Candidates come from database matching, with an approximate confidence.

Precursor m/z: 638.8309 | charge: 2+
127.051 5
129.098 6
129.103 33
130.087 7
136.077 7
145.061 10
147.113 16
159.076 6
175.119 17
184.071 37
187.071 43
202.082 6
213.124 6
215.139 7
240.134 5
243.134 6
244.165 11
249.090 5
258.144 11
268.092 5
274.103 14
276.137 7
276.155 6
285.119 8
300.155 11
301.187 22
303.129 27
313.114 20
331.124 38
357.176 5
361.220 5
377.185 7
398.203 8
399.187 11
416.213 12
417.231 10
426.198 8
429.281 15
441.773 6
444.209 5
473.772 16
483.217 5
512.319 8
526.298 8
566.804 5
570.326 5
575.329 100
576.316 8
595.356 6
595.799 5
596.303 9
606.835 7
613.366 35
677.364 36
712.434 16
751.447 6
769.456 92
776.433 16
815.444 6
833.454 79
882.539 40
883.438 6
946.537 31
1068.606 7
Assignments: 769.456 [y8-CH4SO], 833.454 [y8], 882.539 [y9-CH4SO], 331.124 [b4], 184.071 [b3-H2O], 677.364 [y6], 613.366 [y6-CH4SO], 129.103 [y1-H2O], 946.537 [y9], 303.129 [a4], 301.187 [y3], 313.114 [b4-H2O], 147.113 [y1], 473.772 [y9++], 712.434 [y7-CH4SO], 776.433 [y7], 429.281 [y4], 274.103 [internal-SGE], 416.213 [a5], 258.144 [internal-GVT], 300.155 [internal-GEL], 244.165 [y2], 145.061 [b2], 417.231 [y8++], 426.198 [b5-H2O], 512.319 [y5-CH4SO], 576.316 [y5], 130.087 [y1-NH3], 377.185 [internal-TM(ox)K], 1068.606 [y11-CH4SO], 606.835 [parent-CH4SO++], 202.082 [b3], 441.773 [y9-CH4SO++], 815.444 [y8-H2O], 444.209 [b5], 483.217 [b6-H2O], 127.051 [b2-H2O], 566.804 [y11++], 240.134 [internal-GVT-H2O], 357.176 [internal-GELG]
Best match: GSGELGVTM(ox)KGPK (0.99)
Monoisotopic mass: 1275.6493 Da | Explained intensity: 72% | Backbone bonds with an ion: 11 of 12 | From protein: Filamin-B (FLNB, O75369) | Protein's organism: Homo sapiens | Precursor neutral mass: 1275.647 Da | Stretches of unproven order: G1-S2

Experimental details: This sample is of Homo sapiens origin. Sample details: clinical group: histologically normal; time: fetal; material: gut; extract: basic reversed-phase peptide fractionation; method: basic reversed-phase fractionation, LTQ Orbitrap Elite; fraction: 15. How were the ions fragmented? By HCD.